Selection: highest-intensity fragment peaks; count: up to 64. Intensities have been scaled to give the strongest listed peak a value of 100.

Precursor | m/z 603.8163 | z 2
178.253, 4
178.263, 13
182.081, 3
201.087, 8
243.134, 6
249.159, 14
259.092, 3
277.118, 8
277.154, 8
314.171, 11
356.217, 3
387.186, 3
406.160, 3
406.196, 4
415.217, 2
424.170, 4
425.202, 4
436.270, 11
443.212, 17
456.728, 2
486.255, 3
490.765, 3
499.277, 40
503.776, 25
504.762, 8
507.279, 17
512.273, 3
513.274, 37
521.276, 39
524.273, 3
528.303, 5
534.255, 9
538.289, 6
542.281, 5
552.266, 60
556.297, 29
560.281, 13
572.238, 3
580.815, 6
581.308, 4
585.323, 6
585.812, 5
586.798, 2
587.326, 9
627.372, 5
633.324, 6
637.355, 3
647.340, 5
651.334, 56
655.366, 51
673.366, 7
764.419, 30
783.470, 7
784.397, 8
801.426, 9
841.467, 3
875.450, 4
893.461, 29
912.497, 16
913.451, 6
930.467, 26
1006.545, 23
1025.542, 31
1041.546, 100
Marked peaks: y3+ at 424.170, y4+ at 552.266, y5+ at 651.334, y6+ at 764.419, y7+ at 893.461, y8+ at 1006.545, y8++ at 503.776, b2+ at 201.087, b3+ at 314.171, b4+ at 443.212, b5+ at 556.297, b6+ at 655.366, b8+ at 912.497, b9+ at 1041.546, b9++ at 521.276, y2-H2O+ at 277.118, y3-H2O+ at 406.160, y4-H2O+ at 534.255, y5-H2O+ at 633.324, y7-H2O+ at 875.450, b4-H2O+ at 425.202, b5-H2O+ at 538.289, b6-H2O+ at 637.355, b9-H2O++ at 512.273, a4+ at 415.217, a5+ at 528.303, a6+ at 627.372, int EI at 243.134, int EE at 259.092, int IEI at 356.217, int KEE at 387.186, int VKEE at 486.255
Peptide matches:
1. AEIEIVKEEF: very strong, 99%
Mods: none
Elemental formula: C55H87N11O19
Theoretical neutral mass: 1205.6180 Da
Matched intensity: 64%
Backbone bonds with an ion: 8 of 9
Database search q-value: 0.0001
Precursor neutral mass: 1205.618 Da
Further peaks fit a co-eluting peptide: YLEQLHQLY, 2+, precursor 603.81. Ions: y1+ at 182.081, b2+ at 277.154, b3+ at 406.196, y4+ at 560.281, b5+ at 647.340, y5+ at 673.366, b6+ at 784.397, y6+ at 801.426, y7+ at 930.467, b8+ at 1025.542

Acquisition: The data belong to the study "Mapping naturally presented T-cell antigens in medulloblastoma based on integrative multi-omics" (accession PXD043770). In terms of species, the sample is from Homo sapiens. Sample details: material: brain tumor tissue; clinical group: medulloblastoma; extract: HLA class I immunoprecipitation (W6/32). No protease was used to prepare these peptides. Which instrument and fragmentation? Orbitrap Fusion Lumos and CID.